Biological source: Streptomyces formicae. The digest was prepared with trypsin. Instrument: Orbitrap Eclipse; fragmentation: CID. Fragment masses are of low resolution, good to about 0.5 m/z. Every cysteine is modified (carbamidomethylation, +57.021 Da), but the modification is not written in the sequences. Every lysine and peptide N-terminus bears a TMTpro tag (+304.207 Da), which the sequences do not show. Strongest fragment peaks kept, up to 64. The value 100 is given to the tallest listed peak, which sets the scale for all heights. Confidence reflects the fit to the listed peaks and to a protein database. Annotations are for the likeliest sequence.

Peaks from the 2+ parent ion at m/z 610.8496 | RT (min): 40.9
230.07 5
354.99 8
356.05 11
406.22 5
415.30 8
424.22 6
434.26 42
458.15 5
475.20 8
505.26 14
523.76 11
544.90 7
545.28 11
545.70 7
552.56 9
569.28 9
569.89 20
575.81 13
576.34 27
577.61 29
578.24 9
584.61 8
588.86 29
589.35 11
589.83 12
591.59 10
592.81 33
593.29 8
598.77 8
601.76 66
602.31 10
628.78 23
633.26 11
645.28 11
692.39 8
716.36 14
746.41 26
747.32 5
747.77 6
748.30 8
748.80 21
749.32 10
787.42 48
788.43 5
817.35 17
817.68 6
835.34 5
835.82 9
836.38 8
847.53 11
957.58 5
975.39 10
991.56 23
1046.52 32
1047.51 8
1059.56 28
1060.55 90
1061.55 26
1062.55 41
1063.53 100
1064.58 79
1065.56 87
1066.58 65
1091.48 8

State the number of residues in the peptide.
Its length is 9 residues.

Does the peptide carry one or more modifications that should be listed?
No modifications to list.

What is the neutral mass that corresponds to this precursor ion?
1219.685 Da, which is the difference m/z − 1.00728 multiplied by 2.

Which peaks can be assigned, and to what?
475.20,y4
645.28,y6
716.36,y7
787.42,y8
434.26,b1
505.26,b2
576.34,b3
633.26,b4
746.41,b5
847.53,b6
975.39,b7
1046.52,b8
458.15,y4-NH3
957.58,b7-H2O
406.22,a1
601.76,precursor-H2O++
747.32,b5 M+1
788.43,y8 M+1
1047.51,b8 M+1

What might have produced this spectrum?
EAAGITQAR [99%]

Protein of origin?
Helix-turn-helix domain-containing protein (J4032_18320, A0ABY3WKS1), residues 32 to 40; number of other genes with the same peptide: 1.

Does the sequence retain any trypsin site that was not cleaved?
No missed cleavages.

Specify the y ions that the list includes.
y4, y6, y7 and y8.